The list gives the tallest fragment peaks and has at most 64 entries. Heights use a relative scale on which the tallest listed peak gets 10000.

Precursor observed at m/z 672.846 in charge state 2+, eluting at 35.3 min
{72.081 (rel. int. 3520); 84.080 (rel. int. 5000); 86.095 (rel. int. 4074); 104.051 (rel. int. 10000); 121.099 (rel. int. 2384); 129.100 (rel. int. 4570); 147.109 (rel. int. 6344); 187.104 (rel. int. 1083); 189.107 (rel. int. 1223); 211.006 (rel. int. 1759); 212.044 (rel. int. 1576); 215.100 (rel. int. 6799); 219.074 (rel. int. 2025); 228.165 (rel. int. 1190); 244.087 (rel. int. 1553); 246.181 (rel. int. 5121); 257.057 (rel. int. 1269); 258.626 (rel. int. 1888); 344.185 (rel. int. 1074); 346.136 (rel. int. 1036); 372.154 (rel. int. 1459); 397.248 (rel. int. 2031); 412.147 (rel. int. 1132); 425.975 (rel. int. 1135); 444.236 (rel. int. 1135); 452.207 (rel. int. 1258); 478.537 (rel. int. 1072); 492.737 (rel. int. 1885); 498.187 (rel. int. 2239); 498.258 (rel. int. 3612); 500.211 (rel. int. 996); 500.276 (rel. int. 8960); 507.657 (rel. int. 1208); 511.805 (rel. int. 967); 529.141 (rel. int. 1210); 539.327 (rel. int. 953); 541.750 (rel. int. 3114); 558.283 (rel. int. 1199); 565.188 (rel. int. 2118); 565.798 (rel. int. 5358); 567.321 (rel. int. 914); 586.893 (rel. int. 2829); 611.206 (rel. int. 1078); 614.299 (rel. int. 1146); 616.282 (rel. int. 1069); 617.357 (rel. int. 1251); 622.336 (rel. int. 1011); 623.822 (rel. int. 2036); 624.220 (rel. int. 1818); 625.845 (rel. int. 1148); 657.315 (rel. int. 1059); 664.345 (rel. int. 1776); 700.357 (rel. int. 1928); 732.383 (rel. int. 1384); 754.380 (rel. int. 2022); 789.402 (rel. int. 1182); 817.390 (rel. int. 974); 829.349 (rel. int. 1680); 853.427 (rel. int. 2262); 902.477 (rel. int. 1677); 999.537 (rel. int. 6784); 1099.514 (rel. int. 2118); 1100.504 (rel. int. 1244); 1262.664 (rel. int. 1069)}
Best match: VDMPGLDKQDVK
How sure: almost certain, 99%
Modifications: none | Formula: C57H97N15O20S | Theoretical neutral mass: 1343.6755 Da | Bond coverage: 9 of 11 | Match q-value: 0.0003 | Source protein: SHSP domain-containing protein (L484_001270, W9T1J8) | Observed mass: 1343.677 Da | Residues whose order the peaks leave open: V1-D2, K8-Q9
Annotated peaks: 147.109 = y1, 246.181 = y2, 617.357 = y5, 732.383 = y6, 902.477 = y8, 999.537 = y9, 500.276 = y9++, 565.798 = y10++, 215.100 = b2, 346.136 = b3, 500.211 = b5, 492.737 = b9++, 1099.514 = b10, 129.100 = y1-H2O, 344.185 = y3-NH3, 614.299 = y11-H2O++, 541.750 = b10-NH3++, 187.104 = a2, 664.345 = precursor-NH3++, 72.081 = immonium V, 84.080 = immonium K-NH3, 86.095 = immonium L/I, 104.051 = immonium M

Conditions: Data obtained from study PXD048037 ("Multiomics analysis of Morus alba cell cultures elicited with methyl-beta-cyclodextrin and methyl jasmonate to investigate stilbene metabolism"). Sample: Morus alba. Lyophilized cells washed, phenol protein extraction, methanol/ammonium acetate precipitation, trypsin digestion, C18 cleanup; Agilent 1290 UHPLC with AdvanceBio Peptide mapping column, 3-40% ACN gradient, 6550 iFunnel Q-TOF, Auto MS/MS top 20, label-free. Conditions of this sample: material: suspension culture cells; extract: total protein, phenol extraction, tryptic digest. The peptides come from proteins digested with trypsin. Acquisition details: instrument 6550 iFunnel Q-TOF LC/MS, fragmentation CID.